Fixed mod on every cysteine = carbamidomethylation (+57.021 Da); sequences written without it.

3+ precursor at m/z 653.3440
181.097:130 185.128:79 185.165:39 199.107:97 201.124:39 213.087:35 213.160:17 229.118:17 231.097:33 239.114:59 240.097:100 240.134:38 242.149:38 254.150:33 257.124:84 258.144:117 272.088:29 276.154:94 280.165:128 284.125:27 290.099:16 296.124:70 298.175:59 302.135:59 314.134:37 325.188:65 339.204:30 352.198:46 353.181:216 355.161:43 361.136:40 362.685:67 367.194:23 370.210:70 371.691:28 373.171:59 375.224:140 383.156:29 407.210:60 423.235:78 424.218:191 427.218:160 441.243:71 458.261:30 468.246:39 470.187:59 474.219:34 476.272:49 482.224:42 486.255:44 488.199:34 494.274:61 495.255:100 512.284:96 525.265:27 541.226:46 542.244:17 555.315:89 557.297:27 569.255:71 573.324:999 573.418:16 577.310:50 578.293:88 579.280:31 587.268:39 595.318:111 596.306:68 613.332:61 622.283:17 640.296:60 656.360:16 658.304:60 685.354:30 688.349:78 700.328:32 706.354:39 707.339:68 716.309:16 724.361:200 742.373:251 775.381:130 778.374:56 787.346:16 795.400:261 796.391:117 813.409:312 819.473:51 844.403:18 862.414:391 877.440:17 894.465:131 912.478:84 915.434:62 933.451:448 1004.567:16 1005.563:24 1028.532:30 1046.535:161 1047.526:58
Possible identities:
#1 QQLAATEAVIASSDPTVEK: 99%
Mods: none
Calculated mass: 1957.0004 Da
Error: +5.0 ppm
Share of listed intensity explained: 79%
Bonds covered: 16 of 18
Source protein: Uncharacterized protein (LMXM_22_0730, E9AVQ7)
Taxon: Leishmania mexicana
Residues the ladder does not order: E18-K19
Ion assignments: {"276.154": "y2", "375.224": "y3", "476.272": "y4", "573.324": "y5", "688.349": "y6", "775.381": "y7", "862.414": "y8", "933.451": "y9", "1046.535": "y10", "257.124": "b2", "370.210": "b3", "441.243": "b4", "512.284": "b5", "613.332": "b6", "742.373": "b7", "813.409": "b8", "912.478": "b9", "258.144": "y2-H2O", "458.261": "y4-H2O", "555.315": "y5-H2O", "844.403": "y8-H2O", "915.434": "y9-H2O", "1028.532": "y10-H2O", "239.114": "b2-H2O", "240.097": "b2-NH3", "352.198": "b3-H2O", "353.181": "b3-NH3", "423.235": "b4-H2O", "424.218": "b4-NH3", "494.274": "b5-H2O", "495.255": "b5-NH3", "595.318": "b6-H2O", "596.306": "b6-NH3", "724.361": "b7-H2O", "795.400": "b8-H2O", "894.465": "b9-H2O", "181.097": "int(PT-H2O)", "185.128": "int(LA)", "185.165": "int(VI-CO)", "199.107": "int(PT)", "201.124": "int(TV)", "213.087": "int(DP)", "213.160": "int(VI)", "229.118": "int(VE)", "231.097": "int(TE)", "242.149": "int(QL)", "272.088": "int(SSD-H2O)", "280.165": "int(PTV-H2O)", "284.125": "int(ATE-H2O)", "290.099": "int(SSD)", "296.124": "int(DPT-H2O)", "298.175": "int(PTV)", "302.135": "int(ATE)", "314.134": "int(DPT)", "361.136": "int(ASSD)", "373.171": "int(AATE)", "427.218": "int(PTVE)"}

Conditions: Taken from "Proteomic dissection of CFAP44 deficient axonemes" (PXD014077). Species: Leishmania mexicana MHOM/GT/2001/U1103. Sample conditions: strain: MHOM/GT/2001/U1103 Cas9 T7; material: flagellar skeletons (axonemes) of promastigotes; genotype: parental (Cas9 T7); extract: detergent- and salt-insoluble flagellar skeleton fraction. Proteins were cut into peptides with trypsin. How were the spectra acquired? On Q Exactive, using HCD.